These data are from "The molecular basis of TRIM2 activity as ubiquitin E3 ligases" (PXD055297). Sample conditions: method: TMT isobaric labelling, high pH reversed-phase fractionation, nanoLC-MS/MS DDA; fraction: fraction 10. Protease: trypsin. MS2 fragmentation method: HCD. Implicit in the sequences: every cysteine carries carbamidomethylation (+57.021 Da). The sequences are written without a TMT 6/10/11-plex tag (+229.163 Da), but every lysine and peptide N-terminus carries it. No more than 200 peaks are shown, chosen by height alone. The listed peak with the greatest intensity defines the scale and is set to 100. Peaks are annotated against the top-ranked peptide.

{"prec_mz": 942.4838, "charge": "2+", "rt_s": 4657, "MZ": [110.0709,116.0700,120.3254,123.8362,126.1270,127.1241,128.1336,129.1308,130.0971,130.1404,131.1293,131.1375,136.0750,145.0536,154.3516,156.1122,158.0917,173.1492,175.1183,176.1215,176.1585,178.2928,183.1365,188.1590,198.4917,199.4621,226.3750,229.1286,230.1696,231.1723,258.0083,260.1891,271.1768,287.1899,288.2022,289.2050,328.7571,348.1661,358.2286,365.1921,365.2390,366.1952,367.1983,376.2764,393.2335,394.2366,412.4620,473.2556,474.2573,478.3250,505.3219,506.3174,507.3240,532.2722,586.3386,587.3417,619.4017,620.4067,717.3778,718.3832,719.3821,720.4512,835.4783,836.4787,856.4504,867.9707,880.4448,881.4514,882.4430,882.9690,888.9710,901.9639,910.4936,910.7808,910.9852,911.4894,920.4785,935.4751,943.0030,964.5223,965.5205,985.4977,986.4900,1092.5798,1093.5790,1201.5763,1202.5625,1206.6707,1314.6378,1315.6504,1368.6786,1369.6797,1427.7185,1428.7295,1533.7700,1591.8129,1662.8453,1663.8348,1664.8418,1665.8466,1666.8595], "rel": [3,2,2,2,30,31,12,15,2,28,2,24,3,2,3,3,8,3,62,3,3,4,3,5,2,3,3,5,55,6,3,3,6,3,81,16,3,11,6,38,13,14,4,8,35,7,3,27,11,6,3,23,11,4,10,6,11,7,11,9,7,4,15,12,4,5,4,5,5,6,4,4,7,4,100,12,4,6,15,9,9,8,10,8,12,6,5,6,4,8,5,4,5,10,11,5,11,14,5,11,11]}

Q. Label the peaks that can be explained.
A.
175.12	y1 +R
288.20	y2 +L
532.27	y4 +ED
393.23	b1 +Y
506.32	b2 +L
619.40	b3 +L
720.45	b4 +T
835.48	b5 +D
964.52	b6 +E
1092.58	b7 +Q
158.09	y1-17
271.18	y2-17
856.45	y7-64
985.50	y8-64
1201.58	y10-64
365.24	a1
478.33	a2
136.08	Y immonium
230.17	tag ion
126.13	reporter
127.12	reporter
128.13	reporter
129.13	reporter
130.14	reporter
131.14	reporter
176.12	y1 13C
231.17	tag ion 13C
289.21	y2 13C
394.24	b1 13C
507.32	b2 13C
620.41	b3 13C
836.48	b5 13C
965.52	b6 13C

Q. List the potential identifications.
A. YLLTDEQIM(ox)EDLR (high)

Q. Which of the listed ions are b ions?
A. b1, b2, b3, b4, b5, b6 and b7.

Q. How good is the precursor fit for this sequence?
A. The deviation from the calculated m/z of 942.4847 is -1.0 ppm.

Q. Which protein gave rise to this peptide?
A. Sin3 histone deacetylase corepressor complex component SDS3 (SUDS3, Q9H7L9, Homo sapiens), residues 209 to 221 (not unique: other genes encoding it, 1).

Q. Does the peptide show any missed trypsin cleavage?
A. No, none.